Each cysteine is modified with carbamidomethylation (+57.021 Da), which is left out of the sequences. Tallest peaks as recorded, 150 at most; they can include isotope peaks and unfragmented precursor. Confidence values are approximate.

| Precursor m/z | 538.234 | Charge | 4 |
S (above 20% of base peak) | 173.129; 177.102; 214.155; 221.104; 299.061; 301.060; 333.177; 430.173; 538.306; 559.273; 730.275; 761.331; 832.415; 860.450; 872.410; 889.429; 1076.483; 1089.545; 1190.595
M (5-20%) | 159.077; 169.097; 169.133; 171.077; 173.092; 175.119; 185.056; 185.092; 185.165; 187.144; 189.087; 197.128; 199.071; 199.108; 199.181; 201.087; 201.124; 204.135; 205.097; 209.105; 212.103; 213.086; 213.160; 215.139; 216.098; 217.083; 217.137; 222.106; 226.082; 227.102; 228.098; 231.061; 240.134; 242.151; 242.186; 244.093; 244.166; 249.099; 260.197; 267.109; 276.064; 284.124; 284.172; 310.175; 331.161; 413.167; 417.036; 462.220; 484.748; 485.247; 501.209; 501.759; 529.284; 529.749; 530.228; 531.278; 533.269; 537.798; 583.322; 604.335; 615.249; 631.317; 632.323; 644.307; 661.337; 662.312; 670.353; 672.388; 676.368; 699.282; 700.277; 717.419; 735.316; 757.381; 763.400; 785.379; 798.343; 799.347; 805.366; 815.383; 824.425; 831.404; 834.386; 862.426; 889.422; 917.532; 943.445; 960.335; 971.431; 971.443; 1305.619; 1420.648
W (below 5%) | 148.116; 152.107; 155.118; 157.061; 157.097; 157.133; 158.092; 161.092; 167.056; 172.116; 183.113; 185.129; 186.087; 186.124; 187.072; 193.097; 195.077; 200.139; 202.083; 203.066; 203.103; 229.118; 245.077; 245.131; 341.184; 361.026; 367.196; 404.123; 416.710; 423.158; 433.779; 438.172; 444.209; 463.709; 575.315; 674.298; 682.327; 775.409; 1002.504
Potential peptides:
  YEHANDDDTSLKSDPEGEK, 0.99
Source protein: Pyridoxal-dependent decarboxylase domain-containing protein 1 (Pdxdc1, Q99K01) | Protein's organism: Mus musculus
Peak identities:
* 284.124 = int. PEG
* 331.161 = int. KSD
* 333.177 = y(3)
* 413.167 = int. PEGE
* 423.158 = b(7)(2+)
* 430.173 = b(3)
* 438.172 = int. HAND
* 444.209 = y(4)-H2O
* 462.220 = y(4)
* 501.209 = b(4)
* 501.759 = y(9)(2+)
* 559.273 = y(5)
* 615.249 = b(5)
* 644.307 = y(12)-H2O(2+)
* 674.298 = y(6)
* 730.275 = b(6)
* 761.331 = y(7)
* 889.429 = y(8)
* 960.335 = b(8)
* 1002.504 = y(9)
* 1089.545 = y(10)
* 1190.595 = y(11)
* 1305.619 = y(12)
* 1420.648 = y(13)

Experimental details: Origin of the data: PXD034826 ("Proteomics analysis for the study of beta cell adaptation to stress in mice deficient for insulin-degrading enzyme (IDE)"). Sample: Mus musculus. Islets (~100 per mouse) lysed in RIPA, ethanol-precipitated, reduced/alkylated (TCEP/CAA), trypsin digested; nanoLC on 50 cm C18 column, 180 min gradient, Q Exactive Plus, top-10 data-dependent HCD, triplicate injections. Protein cleavage by trypsin. The software merged each recognised isotope cluster into one peak at charge 1.